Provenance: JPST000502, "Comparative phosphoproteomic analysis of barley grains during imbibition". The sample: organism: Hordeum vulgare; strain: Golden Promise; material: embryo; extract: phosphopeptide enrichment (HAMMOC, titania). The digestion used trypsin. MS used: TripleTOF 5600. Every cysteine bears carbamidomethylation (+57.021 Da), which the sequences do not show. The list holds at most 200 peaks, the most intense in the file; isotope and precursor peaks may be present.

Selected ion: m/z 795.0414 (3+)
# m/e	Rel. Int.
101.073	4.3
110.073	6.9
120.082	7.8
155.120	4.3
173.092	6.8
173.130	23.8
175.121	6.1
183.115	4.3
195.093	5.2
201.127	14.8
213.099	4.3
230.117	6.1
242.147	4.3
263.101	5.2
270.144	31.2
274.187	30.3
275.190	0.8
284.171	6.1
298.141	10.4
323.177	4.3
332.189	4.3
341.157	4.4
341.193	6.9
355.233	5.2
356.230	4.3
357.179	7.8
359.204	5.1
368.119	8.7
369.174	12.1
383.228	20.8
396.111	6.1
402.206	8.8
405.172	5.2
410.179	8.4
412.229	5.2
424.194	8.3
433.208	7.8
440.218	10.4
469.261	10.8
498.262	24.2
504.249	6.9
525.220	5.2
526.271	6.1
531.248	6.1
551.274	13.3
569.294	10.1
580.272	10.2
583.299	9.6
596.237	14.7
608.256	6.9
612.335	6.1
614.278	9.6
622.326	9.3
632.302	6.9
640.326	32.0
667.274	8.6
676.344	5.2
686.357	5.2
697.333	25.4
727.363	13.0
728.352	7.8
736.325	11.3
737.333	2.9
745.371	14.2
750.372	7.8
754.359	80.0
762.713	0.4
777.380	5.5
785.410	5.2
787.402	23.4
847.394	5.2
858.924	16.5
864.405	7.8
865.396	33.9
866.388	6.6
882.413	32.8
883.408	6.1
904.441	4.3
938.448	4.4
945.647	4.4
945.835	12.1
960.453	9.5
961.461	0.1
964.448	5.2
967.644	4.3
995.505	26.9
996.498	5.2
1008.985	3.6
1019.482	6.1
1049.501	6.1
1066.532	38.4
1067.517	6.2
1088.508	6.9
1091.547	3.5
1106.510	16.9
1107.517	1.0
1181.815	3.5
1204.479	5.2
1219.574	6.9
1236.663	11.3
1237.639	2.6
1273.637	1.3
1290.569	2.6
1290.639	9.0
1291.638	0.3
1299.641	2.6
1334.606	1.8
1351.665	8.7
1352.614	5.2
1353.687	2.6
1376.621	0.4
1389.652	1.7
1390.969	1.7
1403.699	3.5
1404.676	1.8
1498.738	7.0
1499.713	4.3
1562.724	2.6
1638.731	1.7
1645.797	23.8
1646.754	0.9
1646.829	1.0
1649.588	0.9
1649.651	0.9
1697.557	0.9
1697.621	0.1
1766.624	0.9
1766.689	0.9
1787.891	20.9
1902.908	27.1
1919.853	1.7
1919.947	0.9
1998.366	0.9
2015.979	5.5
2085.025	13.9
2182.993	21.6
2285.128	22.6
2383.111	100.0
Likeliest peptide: SLS[+79.9663]LDAAFFDGLALQGGGGGGAGHK
Reliability: 80%
Other candidates: S[+79.9663]LSLDAAFFDGLALQGGGGGGAGHK 15%
The site of the modification is ambiguous.
Observed mass: 2382.102 Da
Marked peaks, taking the likeliest candidate: 284.171: y2, 341.193: y3, 412.229: y4, 526.271: y6, 583.299: y7, 640.326: y8, 697.333: y9, 754.359: y10, 882.413: y11, 995.505: y12, 498.262: y12^2+, 1066.532: y13, 1236.663: y15, 1351.665: y16, 676.344: y16^2+, 1498.738: y17, 1645.797: y18, 858.924: y19^2+, 1787.891: y20, 1902.908: y21, 2015.979: y22, 2182.993: y23, 201.127: b2, 368.119: b3, 596.237: b5, 667.274: b6, 1204.479: b11, 369.174: y10-NH3^2+, 865.396: y11-NH3, 433.208: y11-NH3^2+, 2085.025: y23-H3PO4, 183.115: b2-H2O, 270.144: b3-H3PO4, 383.228: b4-H3PO4, 569.294: b6-H3PO4, 787.402: b8-H3PO4, 1049.501: b10-H3PO4, 1106.510: b11-H3PO4, 1290.639: b13-H3PO4, 1403.699: b14-H3PO4, 173.130: a2, 2383.111: prec, 263.101: int(FD), 355.233: int(GLAL), 357.179: int(DGLA), 110.073: imm H, 120.082: imm F, 883.408: y11 isotope, 1107.517: b11-H3PO4 isotope, 1291.638: b13-H3PO4 isotope